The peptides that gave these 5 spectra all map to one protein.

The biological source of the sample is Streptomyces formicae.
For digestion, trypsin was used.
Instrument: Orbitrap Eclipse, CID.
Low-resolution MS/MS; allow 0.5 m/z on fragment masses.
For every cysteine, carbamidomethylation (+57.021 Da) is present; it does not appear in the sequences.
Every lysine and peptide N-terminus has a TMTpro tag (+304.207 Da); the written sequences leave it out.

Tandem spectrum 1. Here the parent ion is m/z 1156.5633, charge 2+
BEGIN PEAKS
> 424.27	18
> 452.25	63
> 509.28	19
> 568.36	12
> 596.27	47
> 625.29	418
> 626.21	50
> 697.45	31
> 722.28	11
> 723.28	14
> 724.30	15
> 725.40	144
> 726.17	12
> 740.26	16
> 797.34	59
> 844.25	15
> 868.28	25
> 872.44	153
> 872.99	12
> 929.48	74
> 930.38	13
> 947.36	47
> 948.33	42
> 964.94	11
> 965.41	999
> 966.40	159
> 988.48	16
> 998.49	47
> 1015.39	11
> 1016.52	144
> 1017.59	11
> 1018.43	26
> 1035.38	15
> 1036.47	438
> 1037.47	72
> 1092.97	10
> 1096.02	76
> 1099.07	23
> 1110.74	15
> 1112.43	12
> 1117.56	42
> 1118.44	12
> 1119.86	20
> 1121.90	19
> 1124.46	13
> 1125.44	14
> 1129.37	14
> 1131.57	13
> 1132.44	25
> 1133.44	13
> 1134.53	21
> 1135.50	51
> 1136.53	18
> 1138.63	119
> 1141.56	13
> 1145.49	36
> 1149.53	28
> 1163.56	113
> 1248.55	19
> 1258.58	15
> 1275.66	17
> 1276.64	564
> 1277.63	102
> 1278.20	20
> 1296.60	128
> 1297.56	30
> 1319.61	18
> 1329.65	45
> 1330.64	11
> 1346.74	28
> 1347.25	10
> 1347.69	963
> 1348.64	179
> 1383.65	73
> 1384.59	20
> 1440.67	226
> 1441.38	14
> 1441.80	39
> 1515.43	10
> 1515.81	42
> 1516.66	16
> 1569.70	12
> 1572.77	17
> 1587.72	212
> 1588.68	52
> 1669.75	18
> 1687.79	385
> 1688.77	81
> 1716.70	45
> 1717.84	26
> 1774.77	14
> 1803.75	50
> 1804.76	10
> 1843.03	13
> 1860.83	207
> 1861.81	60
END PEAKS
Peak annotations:
mz,ion
625.29,y5
797.34,y7
868.28,y8
965.41,y9
1036.47,y10
1149.53,y11
1296.60,y12
1383.65,y13
1440.67,y14
1587.72,y15
1716.70,y16
1803.75,y17
1860.83,y18
452.25,b1
596.27,b3
725.40,b4
872.44,b5
929.48,b6
1016.52,b7
1163.56,b8
1276.64,b9
1347.69,b10
1515.81,b12
1687.79,b14
947.36,y9-H2O
1018.43,y10-H2O
1132.44,y11-NH3
998.49,b7-H2O
1145.49,b8-H2O
1329.65,b10-H2O
697.45,a4
1135.50,a8
626.21,y5 isotope
930.38,b6 isotope
966.40,y9 isotope
1017.59,b7 isotope
1037.47,y10 isotope
1133.44,y11-NH3 isotope
1277.63,b9 isotope
1297.56,y12 isotope
1330.64,b10-H2O isotope
1348.64,b10 isotope
1384.59,y13 isotope
1516.66,b12 isotope
1588.68,y15 isotope
1688.77,b14 isotope
1717.84,y16 isotope
1804.76,y17 isotope
1861.81,y18 isotope
Proposed peptides: {"FGSEFGSFLAPAGDSYAER": 0.99}

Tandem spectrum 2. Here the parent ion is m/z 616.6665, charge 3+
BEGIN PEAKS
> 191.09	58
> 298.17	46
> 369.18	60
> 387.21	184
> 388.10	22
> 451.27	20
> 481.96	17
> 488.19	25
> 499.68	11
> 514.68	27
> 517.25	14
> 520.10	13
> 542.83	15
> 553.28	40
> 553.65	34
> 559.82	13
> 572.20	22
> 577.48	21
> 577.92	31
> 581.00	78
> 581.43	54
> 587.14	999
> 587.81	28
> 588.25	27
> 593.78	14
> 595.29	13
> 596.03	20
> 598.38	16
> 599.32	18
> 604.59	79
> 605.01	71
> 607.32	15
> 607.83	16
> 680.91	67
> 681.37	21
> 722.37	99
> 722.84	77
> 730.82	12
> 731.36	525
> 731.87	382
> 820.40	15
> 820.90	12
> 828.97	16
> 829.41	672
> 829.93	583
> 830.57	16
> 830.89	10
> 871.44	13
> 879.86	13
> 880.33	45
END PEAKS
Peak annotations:
mz,ion
191.09,y2
387.21,y4
488.19,y5
680.91,b8 2+
731.36,b9 2+
829.41,b11 2+
369.18,y4-H2O
722.37,b9-H2O 2+
388.10,y4 isotope
Proposed peptides: {"WLIDHDYLTPVTA": 0.98}

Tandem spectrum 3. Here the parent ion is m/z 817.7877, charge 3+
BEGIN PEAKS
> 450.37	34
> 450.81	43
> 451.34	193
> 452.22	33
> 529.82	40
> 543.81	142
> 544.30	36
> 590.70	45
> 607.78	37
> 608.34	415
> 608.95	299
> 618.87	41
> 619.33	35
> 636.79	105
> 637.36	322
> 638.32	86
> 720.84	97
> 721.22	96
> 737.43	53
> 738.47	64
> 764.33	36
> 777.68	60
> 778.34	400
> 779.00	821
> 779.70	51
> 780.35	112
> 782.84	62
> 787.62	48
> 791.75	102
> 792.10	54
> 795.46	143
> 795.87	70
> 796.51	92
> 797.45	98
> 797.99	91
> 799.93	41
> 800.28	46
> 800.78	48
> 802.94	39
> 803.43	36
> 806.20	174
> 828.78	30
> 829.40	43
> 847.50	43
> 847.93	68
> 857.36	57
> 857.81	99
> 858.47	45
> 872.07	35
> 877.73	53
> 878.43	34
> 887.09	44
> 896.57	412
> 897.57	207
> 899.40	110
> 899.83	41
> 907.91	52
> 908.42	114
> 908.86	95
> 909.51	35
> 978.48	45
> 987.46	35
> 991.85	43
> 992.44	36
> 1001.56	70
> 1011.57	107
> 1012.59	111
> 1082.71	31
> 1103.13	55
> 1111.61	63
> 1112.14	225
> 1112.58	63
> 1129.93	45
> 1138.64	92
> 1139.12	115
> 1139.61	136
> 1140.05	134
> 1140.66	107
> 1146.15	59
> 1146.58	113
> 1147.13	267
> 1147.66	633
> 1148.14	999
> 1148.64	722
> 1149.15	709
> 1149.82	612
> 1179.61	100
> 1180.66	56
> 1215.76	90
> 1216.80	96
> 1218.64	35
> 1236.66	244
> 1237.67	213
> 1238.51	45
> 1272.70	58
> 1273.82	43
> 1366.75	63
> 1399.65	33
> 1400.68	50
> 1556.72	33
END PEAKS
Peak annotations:
mz,ion
451.34,y1
637.36,y2
738.47,y3
795.46,y4
896.57,y5
1011.57,y6
1082.71,y7
1179.61,y8
1236.66,y9
618.87,y9 2+
737.43,b1
450.81,b2 2+
543.81,b3 2+
1215.76,b4
608.34,b4 2+
1272.70,b5
636.79,b5 2+
720.84,b7 2+
778.34,b8 2+
908.42,b11 2+
1218.64,y9-H2O
857.81,b10 2+ or y12 2+
452.22,y1 isotope
638.32,y2 isotope
897.57,y5 isotope
1180.66,y8 isotope
1237.67,y9 isotope
1273.82,b5 isotope
Proposed peptides: {"KYWEGPADTGTWK": 0.99}

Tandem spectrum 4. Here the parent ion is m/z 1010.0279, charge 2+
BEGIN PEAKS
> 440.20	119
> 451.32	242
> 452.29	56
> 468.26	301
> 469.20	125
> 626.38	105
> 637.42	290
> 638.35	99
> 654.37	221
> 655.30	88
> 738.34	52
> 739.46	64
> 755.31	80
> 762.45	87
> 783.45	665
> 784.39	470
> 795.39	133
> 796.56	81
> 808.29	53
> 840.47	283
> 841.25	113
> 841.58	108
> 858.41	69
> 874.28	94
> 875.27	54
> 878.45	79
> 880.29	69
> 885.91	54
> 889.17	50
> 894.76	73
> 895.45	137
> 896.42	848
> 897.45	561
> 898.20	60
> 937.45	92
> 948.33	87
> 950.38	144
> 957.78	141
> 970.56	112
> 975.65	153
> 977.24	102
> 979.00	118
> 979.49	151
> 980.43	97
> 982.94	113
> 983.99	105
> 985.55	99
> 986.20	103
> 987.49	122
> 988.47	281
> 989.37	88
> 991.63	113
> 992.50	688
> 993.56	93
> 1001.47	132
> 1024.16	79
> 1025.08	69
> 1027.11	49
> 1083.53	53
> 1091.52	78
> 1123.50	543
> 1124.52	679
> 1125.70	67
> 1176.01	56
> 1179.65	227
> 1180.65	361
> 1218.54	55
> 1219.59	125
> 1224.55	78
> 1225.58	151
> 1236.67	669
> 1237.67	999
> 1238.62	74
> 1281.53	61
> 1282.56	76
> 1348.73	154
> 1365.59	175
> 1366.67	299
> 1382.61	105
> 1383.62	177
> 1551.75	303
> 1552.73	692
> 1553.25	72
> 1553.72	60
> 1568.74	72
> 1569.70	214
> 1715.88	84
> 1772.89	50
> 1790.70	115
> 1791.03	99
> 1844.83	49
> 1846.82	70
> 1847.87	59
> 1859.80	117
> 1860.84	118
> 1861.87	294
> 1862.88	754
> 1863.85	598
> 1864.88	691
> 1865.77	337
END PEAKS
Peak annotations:
mz,ion
451.32,y1
637.42,y2
738.34,y3
795.39,y4
896.42,y5
1179.65,y8
1236.67,y9
1551.75,y11
468.26,b1
654.37,b2
783.45,b3
840.47,b4
937.45,b5
1123.50,b7
1224.55,b8
1281.53,b9
1382.61,b10
1568.74,b11
878.45,y5-H2O
1219.59,y9-NH3
1348.73,y10-NH3
440.20,a1
626.38,a2
755.31,a3
1365.59,y10 or b10-NH3
452.29,y1 isotope
469.20,b1 isotope
638.35,y2 isotope
655.30,b2 isotope
796.56,y4 isotope
897.45,y5 isotope
Proposed peptides: {"YWEGPADTGTWK": 0.99}

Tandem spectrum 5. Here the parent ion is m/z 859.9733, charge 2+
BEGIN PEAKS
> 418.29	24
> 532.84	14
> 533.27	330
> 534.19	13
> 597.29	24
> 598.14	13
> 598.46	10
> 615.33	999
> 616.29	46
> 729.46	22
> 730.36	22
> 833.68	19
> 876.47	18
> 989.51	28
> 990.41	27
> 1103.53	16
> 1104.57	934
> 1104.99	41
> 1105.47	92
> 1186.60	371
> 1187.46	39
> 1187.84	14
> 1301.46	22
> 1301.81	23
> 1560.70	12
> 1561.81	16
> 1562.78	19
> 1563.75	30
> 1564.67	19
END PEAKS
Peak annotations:
mz,ion
615.33,y6
1186.60,y11
1301.81,y12
418.29,b1
533.27,b2
729.46,b4
876.47,b5
989.51,b6
1104.57,b7
597.29,y6-H2O
534.19,b2 isotope
616.29,y6 isotope
1187.46,y11 isotope
Proposed peptides: {"LDPVFLDPGTGQR": 0.99}

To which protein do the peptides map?
TNT domain-containing protein (KY5_7796, A0A291QMU7).

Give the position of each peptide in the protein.
KYWEGPADTGTWK (93-105), YWEGPADTGTWK (94-105), FGSEFGSFLAPAGDSYAER (135-153), LDPVFLDPGTGQR (202-214), WLIDHDYLTPVTA (219-231).

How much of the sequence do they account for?
covered=58; length=231 residues; coverage=25%